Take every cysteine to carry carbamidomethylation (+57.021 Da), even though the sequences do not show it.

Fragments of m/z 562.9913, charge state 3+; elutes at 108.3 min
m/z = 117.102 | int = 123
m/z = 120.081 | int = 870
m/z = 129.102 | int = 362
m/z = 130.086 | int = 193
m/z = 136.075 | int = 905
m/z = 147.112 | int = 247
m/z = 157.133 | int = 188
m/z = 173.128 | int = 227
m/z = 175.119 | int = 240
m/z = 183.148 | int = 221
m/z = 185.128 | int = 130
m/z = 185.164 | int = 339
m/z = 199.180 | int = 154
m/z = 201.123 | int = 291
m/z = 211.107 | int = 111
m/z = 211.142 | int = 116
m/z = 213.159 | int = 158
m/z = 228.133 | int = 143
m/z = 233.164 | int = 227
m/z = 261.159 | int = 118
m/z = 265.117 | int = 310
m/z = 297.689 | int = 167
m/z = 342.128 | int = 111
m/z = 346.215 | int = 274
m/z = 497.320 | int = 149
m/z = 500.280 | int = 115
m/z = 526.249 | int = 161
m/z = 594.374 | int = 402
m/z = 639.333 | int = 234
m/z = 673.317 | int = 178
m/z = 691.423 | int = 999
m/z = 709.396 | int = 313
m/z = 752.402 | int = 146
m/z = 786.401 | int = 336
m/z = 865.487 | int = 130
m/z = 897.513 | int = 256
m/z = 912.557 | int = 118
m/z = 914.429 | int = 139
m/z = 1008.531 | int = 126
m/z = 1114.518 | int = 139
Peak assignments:
147.112  y1 +K
497.320  y4 +PRP
594.374  y5 +P
297.689  y5²⁺
691.423  y6 +P
346.215  y6²⁺
211.142  b2 +LP
526.249  b5 +EDA
639.333  b6 +I
786.401  b7 +F
129.102  y1-H2O
130.086  y1-NH3
183.148  a2
157.133  internal AI-CO
185.128  internal AI
233.164  internal IF-CO
261.159  internal IF
342.128  internal PED
673.317  internal PEDAIF
120.081  immonium F
Call: LPEDAIFPLPPPRPK, confident
PTMs: none
Molecular formula: C81H127N19O20
Monoisotopic mass: 1685.9505 Da
Precursor mass error: +0.9 ppm
Protein match: ADP-ribosylation factor-binding protein GGA1 (Gga1, Q8R0H9)
Position in protein: 151-165
Organism: Mus musculus
Precursor neutral mass: 1685.952 Da
Residues whose order the peaks leave open: L1-P2, E3-A5, P8-L9, P12-P14

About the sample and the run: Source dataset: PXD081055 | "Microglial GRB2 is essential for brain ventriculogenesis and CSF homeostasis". The sample analysed here came from Mus musculus. Recorded for this sample: material: whole brain; genotype: wild type (Grb2 fl/fl control). Cleavage enzyme: trypsin. The measurements used Q Exactive Plus as the mass spectrometer and HCD for fragmentation.